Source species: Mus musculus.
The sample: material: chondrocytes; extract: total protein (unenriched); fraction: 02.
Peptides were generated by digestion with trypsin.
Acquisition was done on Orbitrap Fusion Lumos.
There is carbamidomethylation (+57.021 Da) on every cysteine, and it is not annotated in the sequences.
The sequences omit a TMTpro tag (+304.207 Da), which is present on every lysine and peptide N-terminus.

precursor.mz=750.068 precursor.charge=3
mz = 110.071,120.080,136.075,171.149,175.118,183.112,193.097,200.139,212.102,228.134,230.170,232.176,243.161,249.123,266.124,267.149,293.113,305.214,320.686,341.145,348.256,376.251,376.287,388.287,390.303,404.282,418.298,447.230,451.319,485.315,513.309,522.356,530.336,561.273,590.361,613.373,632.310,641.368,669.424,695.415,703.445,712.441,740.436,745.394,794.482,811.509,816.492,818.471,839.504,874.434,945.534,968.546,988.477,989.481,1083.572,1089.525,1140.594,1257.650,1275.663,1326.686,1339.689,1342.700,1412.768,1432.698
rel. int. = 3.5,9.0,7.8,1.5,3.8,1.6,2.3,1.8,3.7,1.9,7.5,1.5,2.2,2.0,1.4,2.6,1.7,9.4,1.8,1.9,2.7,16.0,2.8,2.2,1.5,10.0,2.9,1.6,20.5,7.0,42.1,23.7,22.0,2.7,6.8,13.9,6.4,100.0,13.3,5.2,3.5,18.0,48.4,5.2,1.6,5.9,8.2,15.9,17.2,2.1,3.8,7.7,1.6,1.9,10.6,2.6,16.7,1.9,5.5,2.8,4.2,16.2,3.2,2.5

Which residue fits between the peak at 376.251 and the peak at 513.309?
The residue matching the gap of 137.058 is histidine (H), residue mass 137.059.

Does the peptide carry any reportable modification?
Negative.

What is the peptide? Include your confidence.
- AHQVVEDGYEFFAK (confident)

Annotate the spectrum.
451.319 y1, 522.356 y2, 669.424 y3, 816.492 y4, 945.534 y5, 376.251 b1, 513.309 b2, 641.368 b3, 740.436 b4, 839.504 b5, 968.546 b6, 1083.572 b7, 1140.594 b8, 1432.698 b10, 632.310 y8-17^2, 348.256 a1, 485.315 a2, 613.373 a3, 712.441 a4, 811.509 a5, 200.139 int. QV-28, 228.134 int. QV, 266.124 int. HQ, 293.113 int. YE, 110.071 immonium H, 120.080 immonium F, 136.075 immonium Y, 305.214 cleaved tag
Probably co-isolated: VWLDPNETNEIANANSR (3+), giving 175.118 y1, 447.230 y4, 561.273 y5, 590.361 b2, 703.445 b3, 745.394 y7, 818.471 b4, 874.434 y8, 988.477 y9, 1089.525 y10